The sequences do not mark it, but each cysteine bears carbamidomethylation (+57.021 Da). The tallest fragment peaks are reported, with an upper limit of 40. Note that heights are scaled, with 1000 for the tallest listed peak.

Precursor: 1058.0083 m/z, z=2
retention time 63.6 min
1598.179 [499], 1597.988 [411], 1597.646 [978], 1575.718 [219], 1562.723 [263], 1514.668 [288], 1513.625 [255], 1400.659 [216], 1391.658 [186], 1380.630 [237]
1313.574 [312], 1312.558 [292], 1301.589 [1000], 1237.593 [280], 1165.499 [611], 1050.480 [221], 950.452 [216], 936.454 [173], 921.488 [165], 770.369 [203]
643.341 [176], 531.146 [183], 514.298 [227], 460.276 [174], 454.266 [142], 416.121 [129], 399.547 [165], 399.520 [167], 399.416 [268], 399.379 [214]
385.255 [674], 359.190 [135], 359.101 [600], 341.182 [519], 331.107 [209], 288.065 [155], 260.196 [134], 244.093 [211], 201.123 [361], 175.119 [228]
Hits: {"LSASIQDVSSLDEYM[Oxidation]AELK": 0.90}
Chemical formula: C90H147N21O35S
Precursor mass error: -3.2 ppm
Backbone bonds with an ion: 7 of 18
Protein match: V-type proton ATPase subunit H (A0A5K4F3X0)
Position in protein: 332-350
Neutral mass: 2114.002 Da
Assignments: 201.123 [b2], 260.196 [y2], 341.182 [b4-H2O], 359.190 [b4], 454.266 [b5-H2O], 460.276 [y4], 770.369 [y6], 1237.593 [y11-CH4SO], 1301.589 [y11], 1400.659 [y12]

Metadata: Sample species: Schistosoma mansoni. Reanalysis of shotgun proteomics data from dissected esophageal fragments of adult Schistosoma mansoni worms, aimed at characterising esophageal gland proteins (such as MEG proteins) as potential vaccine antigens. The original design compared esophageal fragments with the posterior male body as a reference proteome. Sample details: material: esophageal fragment of adult worm; time: adult, 45 days after mouse infection. The sample was digested using trypsin. Spectra were acquired on Q Exactive HF.